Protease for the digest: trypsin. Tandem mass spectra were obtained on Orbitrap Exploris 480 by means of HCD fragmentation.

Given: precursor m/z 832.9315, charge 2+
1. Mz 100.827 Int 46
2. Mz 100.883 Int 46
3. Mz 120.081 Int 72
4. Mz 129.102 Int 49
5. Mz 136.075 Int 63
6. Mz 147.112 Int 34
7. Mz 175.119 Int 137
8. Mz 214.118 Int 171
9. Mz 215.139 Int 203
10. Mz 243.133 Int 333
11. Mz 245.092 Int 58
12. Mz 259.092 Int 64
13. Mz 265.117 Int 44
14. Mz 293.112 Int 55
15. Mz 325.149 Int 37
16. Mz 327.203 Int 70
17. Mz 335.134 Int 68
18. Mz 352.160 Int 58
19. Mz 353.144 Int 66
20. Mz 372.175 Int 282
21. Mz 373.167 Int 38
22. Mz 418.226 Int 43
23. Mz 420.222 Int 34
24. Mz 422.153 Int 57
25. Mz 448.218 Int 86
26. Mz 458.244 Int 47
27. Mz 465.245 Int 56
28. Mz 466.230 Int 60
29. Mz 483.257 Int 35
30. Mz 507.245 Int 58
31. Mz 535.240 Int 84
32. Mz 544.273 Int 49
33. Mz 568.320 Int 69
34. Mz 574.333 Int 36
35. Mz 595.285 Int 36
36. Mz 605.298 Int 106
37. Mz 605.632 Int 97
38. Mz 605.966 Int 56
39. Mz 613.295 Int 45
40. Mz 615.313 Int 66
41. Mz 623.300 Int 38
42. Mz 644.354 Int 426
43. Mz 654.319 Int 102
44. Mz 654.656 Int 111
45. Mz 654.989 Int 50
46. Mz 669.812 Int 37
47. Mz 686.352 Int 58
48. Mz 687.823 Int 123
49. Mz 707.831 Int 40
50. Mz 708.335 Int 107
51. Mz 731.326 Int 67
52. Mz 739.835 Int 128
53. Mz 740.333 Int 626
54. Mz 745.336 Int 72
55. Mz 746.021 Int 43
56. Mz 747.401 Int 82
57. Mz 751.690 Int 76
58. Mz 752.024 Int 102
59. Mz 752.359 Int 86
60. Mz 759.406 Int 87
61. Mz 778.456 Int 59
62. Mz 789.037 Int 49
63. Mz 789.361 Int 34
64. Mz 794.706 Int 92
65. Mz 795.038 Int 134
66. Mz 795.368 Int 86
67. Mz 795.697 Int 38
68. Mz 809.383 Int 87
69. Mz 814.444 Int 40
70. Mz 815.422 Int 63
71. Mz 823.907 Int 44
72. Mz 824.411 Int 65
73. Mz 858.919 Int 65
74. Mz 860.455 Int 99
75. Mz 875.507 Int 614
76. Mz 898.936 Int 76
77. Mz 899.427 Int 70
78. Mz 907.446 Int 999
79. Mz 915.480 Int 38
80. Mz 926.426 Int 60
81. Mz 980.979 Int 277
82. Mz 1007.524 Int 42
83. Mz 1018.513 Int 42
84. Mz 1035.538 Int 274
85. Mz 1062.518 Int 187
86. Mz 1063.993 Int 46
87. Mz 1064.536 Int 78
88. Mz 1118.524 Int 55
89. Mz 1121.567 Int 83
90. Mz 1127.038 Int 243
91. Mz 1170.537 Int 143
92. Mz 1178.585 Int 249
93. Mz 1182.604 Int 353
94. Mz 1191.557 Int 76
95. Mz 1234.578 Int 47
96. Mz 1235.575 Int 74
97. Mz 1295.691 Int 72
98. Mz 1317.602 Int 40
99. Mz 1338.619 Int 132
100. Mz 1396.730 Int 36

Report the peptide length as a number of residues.
15 residues long.

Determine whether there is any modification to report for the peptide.
Yes; carbamidomethylation on C7.

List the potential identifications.
NGPTLFC[Carbamidomethyl]PPIGHVQK - confident

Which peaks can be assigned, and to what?
immonium F 120.081 | y1-H2O 129.102 | y1 147.112 | b4-H2O 352.160 | b4-NH3 353.144 | b5-H2O 465.245 | b5-NH3 466.230 | b5 483.257 | y5 568.320 | b6-NH3 613.295 | y13^2 747.401 | y7 778.456 | precursor-NH3^2 824.411 | y8 875.507 | y9-NH3 1018.513 | y9 1035.538 | y10 1182.604 | y11 1295.691 | y12 1396.730
Probably co-isolated: IEEYFPVKDENTDRDPMLQR [z=3] - y1 175.119 | b2 243.133 | b3 372.175 | b4 535.240 | y5 644.354 | y7 915.480